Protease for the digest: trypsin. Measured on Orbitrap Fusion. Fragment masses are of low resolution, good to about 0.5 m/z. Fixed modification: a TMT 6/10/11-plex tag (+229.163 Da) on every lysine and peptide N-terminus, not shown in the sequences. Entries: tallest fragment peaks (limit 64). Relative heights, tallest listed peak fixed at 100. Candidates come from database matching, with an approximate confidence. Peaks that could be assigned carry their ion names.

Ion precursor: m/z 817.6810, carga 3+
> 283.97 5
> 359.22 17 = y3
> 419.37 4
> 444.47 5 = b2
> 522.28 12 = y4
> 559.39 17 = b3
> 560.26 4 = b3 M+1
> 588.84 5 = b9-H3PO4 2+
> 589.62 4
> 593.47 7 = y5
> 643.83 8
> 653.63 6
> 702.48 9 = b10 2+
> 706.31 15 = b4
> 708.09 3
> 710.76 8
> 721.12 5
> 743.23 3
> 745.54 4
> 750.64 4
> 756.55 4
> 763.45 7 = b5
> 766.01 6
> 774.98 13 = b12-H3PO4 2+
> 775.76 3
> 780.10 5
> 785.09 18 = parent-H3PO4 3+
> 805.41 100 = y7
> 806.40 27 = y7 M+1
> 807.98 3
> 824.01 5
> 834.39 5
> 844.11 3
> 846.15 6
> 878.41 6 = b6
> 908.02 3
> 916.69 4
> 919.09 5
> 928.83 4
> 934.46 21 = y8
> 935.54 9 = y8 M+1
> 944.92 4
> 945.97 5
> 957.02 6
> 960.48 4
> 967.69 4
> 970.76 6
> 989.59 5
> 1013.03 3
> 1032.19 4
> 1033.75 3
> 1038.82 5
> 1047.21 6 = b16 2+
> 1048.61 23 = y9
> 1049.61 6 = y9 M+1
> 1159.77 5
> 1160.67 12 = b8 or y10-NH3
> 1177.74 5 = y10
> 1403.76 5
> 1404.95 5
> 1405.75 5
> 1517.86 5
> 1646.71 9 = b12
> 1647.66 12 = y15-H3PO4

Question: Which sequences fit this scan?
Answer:
  DVDFGDS(ph)DNENEPDAYLAR | confident